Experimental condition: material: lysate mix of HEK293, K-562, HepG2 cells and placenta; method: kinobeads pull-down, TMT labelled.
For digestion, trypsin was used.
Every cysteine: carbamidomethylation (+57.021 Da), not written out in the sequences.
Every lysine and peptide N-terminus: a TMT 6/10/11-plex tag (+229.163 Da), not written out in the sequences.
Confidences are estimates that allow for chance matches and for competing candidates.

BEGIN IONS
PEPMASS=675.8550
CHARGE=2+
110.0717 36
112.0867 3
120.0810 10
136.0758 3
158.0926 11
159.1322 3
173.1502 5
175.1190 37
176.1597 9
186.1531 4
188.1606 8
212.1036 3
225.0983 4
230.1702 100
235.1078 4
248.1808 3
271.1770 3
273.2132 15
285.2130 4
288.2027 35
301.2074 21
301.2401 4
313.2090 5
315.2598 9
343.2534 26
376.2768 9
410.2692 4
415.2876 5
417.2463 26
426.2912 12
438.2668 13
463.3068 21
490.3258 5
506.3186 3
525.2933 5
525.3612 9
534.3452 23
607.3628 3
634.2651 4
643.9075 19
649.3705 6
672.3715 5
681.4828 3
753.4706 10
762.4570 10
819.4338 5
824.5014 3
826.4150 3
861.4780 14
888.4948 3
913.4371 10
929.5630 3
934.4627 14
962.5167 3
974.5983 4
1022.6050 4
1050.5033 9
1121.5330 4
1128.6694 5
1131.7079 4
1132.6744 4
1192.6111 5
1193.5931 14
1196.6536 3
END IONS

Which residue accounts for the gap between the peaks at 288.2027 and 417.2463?
The spacing of 129.0436 matches glutamate (E), whose residue mass is 129.0426.

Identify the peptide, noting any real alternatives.
AHSFFDELR - 0.99

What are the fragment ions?
mz,ion
110.0717,imm H
112.0867,imm R-NH3
120.0810,imm F
158.0926,y1-NH3
175.1190,y1
230.1702,intact tag
271.1770,y2-NH3
273.2132,a1
288.2027,y2
301.2074,b1
410.2692,a2
417.2463,y3
438.2668,b2
525.2933,b3
672.3715,b4
819.4338,b5
826.4150,y6
913.4371,y7
934.4627,b6
1050.5033,y8